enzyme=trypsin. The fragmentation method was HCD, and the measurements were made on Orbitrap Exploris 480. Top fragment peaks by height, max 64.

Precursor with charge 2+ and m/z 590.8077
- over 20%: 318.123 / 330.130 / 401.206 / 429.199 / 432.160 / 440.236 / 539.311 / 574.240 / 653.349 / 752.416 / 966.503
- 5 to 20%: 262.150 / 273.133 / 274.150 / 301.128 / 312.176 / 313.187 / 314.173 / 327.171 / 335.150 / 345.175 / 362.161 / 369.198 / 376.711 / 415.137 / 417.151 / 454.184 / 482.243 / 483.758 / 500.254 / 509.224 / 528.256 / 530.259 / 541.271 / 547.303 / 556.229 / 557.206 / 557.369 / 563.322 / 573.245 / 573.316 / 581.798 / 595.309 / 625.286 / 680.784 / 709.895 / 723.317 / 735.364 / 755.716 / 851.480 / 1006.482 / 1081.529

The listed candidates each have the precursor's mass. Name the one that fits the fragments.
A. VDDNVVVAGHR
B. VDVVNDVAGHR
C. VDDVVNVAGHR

Answer: C (VDDVVNVAGHR).

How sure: near certain
What each peak is: y2 at 312.176; internal VVN at 313.187; b3 at 330.130; y3 at 369.198; y7²⁺ at 376.711; b4 at 429.199; y4 at 440.236; y9²⁺ at 483.758; b5 at 528.256; y5 at 539.311; y10²⁺ at 541.271; precursor-H2O²⁺ at 581.798; b6-NH3 at 625.286; y6 at 653.349; y7 at 752.416; y8 at 851.480; y9 at 966.503; b10 at 1006.482; y10 at 1081.529